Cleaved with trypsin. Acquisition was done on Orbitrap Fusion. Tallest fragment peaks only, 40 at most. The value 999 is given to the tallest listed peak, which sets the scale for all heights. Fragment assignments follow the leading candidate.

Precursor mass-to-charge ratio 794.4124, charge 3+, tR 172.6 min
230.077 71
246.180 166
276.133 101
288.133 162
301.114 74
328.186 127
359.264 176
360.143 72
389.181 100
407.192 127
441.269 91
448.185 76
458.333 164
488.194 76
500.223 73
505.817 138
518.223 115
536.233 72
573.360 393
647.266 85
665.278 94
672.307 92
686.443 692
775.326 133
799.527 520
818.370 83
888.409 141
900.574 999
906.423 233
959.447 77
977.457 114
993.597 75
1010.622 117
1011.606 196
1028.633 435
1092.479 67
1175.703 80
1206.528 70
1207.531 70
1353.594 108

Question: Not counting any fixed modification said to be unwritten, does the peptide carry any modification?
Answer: No, none to report.

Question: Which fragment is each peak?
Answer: 246.180 is y2+, 359.264 is y3+, 458.333 is y4+, 573.360 is y5+, 686.443 is y6+, 799.527 is y7+, 900.574 is y8+, 1028.633 is y9+, 1175.703 is y10+, 407.192 is b4+, 536.233 is b5+, 665.278 is b6+, 906.423 is b8+, 977.457 is b9+, 1092.479 is b10+, 1206.528 is b11+, 1353.594 is b12+, 1010.622 is y9-H2O+, 1011.606 is y9-NH3+, 505.817 is y9-H2O++, 288.133 is b3-H2O+, 389.181 is b4-H2O+, 518.223 is b5-H2O+, 647.266 is b6-H2O+, 775.326 is b7-H2O+, 888.409 is b8-H2O+, 959.447 is b9-H2O+, 230.077 is internal-DN, 276.133 is internal-FQ, 301.114 is internal-ADN, 328.186 is internal-IDV, 441.269 is internal-LIDV, 448.185 is internal-ADNF, 488.194 is internal-TEEQ, 1207.531 is b11+ isotope

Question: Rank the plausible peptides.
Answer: ASFTEEQLADNFQTLIDVIVK
Posterior probability: 99%